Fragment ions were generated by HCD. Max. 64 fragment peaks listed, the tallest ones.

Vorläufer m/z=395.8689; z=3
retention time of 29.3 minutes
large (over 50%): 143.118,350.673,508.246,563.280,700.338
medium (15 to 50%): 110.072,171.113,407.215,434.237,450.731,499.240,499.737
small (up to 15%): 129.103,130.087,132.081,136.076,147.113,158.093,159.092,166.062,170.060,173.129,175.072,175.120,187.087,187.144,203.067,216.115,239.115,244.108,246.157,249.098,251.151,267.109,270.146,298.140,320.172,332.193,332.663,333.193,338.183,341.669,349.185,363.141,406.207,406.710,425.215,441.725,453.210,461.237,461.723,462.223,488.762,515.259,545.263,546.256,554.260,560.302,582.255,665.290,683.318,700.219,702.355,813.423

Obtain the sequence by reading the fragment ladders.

The uncharged mass of the precursor at m/z 395.8689 (3+) is 1184.585 Da.

The y series goes from the C-terminus, and its starting value is water plus a proton (19.018):
y1 175.120: +156.102 = R
y2 246.157: +71.037 = A
y3 333.193: +87.036 = S
y4 434.237: +101.044 = T
y5 563.280: +129.043 = E
y6 700.338: +137.058 = H
y7 813.423: +113.085 = L/I
Step from the last y ion to MH+: 372.17 = possibly W + W

That gives [372.17 Da]LHETSAR; these steps do not settle the rest. Any L could be I.

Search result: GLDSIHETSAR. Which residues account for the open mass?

372.17: GLDS, 372.164 by calculation
Its calculated mass is 1184.579 Da, and the precursor gives 1184.585.

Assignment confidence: 99%
Annotation: y1 (175.120) | y2 (246.157) | y3 (333.193) | y4 (434.237) | y5 (563.280) | y6 (700.338) | y6 2+ (350.673) | y7 (813.423) | y7 2+ (407.215) | y8 2+ (450.731) | y9 2+ (508.246) | b2 (171.113) | y1-NH3 (158.093) | y5-NH3 (546.256) | y6-NH3 (683.318) | y6-H2O 2+ (341.669) | y8-H2O 2+ (441.725) | y9-H2O 2+ (499.240) | y9-NH3 2+ (499.737) | b9-H2O 2+ (461.723) | a2 (143.118) | internal DS-CO (175.072) | internal DS (203.067) | internal HE-CO (239.115) | internal HE-H2O (249.098) | internal IH (251.151) | internal HE (267.109) | internal SIH-H2O (320.172) | internal SIH (338.183) | internal DSIH (453.210) | immonium H (110.072)